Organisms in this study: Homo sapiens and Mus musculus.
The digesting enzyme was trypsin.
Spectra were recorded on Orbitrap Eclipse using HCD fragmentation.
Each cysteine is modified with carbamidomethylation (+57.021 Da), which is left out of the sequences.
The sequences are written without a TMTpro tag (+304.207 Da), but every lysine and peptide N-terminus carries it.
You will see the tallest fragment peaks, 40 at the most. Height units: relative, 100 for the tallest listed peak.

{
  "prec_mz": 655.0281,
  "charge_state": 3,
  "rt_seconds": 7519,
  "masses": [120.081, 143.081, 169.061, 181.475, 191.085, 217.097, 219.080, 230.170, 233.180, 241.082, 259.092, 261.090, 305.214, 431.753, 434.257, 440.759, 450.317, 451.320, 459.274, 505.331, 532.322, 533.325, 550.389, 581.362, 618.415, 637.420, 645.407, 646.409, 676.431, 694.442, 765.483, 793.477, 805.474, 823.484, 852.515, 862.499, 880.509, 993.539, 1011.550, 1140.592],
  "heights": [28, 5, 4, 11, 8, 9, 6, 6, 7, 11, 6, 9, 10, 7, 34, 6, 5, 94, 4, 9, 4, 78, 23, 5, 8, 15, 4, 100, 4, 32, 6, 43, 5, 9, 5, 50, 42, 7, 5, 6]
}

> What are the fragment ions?
646.409 is b(3), 451.320 is y(1), 533.325 is b(2), 862.499 is b(5)-H2O, 793.477 is b(4), 880.509 is b(5), 434.257 is b(1), 694.442 is y(4), 120.081 is imm F, 550.389 is y(2), 637.420 is y(3), 241.082 is internal EE-H2O, 305.214 is intact tag, 823.484 is y(5), 261.090 is internal ME, 505.331 is a(2), 618.415 is a(3), 191.085 is internal SM-CO, 993.539 is b(6)-H2O, 765.483 is a(4), 259.092 is internal EE, 1140.592 is b(7), 219.080 is internal SM, 852.515 is a(5), 805.474 is y(5)-H2O, 1011.550 is b(6), 676.431 is y(4)-H2O

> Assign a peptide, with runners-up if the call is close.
{"EVIFSMEEGSVK": "99%"}

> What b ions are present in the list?
b1, b2, b3, b4, b5, b6 and b7.

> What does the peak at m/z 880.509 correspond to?
At m/z 880.509 the ion is b(5), which denotes the first 5 residues (EVIFS), charge 1+.

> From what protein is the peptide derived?
Echinoderm microtubule-associated protein-like 2 (Eml2, Q7TNG5, Mus musculus), residues 11 to 22.

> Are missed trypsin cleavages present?
No missed sites.